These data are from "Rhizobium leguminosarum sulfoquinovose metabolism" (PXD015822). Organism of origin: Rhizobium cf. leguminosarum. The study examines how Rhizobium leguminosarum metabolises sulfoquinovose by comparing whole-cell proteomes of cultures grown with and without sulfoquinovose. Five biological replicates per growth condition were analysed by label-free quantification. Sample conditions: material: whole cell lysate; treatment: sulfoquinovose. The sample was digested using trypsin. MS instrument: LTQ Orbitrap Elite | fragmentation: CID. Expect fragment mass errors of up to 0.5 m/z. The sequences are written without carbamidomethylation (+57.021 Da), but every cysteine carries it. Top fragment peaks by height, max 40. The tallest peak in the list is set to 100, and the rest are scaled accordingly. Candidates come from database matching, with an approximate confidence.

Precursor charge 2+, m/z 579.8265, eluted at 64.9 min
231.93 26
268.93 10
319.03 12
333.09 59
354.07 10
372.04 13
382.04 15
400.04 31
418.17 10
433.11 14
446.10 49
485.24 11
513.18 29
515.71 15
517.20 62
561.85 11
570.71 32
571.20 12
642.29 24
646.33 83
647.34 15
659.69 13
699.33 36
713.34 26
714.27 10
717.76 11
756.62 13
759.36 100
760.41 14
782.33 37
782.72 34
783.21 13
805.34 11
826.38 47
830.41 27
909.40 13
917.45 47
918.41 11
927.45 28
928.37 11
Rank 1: AGISAIEAITGR (99%)
Modifications: none | Elemental formula: C49H87N15O17 | Theoretical neutral mass: 1157.6404 Da | Mass error: -1.7 ppm | Matched intensity: 75% | Bond coverage: 9 of 11 | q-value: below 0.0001
Ion assignments: 759.36 [y7], 646.33 [y6], 517.20 [y5], 333.09 [y3], 446.10 [y4], 917.45 [y9], 826.38 [b9], 570.71 [prec-H2O++], 400.04 [b5], 513.18 [b6], 927.45 [b10], 830.41 [y8], 231.93 [y2], 713.34 [b8], 642.29 [b7], 515.71 [y10++], 647.34 [y6 isotope], 382.04 [b5-H2O], 760.41 [y7 isotope], 909.40 [b10-H2O], 485.24 [a6], 928.37 [b10 isotope], 918.41 [y9 isotope], 714.27 [b8 isotope]